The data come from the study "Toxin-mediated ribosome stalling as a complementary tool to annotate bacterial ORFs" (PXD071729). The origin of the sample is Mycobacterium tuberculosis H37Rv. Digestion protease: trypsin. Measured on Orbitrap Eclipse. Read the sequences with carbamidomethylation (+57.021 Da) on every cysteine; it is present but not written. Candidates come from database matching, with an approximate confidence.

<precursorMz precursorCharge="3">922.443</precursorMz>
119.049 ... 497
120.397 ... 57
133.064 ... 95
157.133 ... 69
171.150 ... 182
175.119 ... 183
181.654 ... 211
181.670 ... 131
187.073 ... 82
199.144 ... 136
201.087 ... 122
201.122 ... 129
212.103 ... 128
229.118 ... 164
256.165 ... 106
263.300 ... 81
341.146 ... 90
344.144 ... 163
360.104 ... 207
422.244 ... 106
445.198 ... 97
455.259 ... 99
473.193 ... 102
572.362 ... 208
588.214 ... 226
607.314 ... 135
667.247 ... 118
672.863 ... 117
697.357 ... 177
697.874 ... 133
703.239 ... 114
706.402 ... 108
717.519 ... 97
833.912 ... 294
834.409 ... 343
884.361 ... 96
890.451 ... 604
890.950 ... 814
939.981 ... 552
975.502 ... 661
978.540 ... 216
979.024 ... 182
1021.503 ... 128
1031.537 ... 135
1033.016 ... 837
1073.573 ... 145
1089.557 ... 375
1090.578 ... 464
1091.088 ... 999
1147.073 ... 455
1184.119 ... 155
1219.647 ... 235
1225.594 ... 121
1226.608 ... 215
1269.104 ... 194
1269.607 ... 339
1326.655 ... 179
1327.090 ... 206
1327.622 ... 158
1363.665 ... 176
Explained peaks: {"y1 +R": 175.119, "y4 +QLR": 572.362, "y11(2+)": 697.357, "y14(2+) +ASD": 833.912, "y15(2+) +L": 890.451, "y16(2+) +V": 939.981, "y17(2+) +A": 975.502, "y18(2+) +D": 1033.016, "y19(2+) +L": 1089.557, "y20(2+) +D": 1147.073, "y22(2+) +DE": 1269.104, "b2 +LD": 229.118, "b3 +D": 344.144, "b4 +E": 473.193, "b5 +D": 588.214, "a2": 201.122, "int. DDE": 360.104, "y14(2+) 13C": 834.409, "y15(2+) 13C": 890.950, "y22(2+) 13C": 1269.607}
Best hit: LDDEDLDAVLASDLTEFSEDQLRR
Chance of being right: 99%
Also possible: none close
PTMs: none | Formula: C116H185N31O47 | Share of listed intensity explained: 50% | Cleavages seen: 12 of 23 | From protein: ESX-5 secretion system protein EccA5 (eccA5, P9WPI1) | Order taken from the database: L1-D2, A11-D13, L14-D20, Q21-R23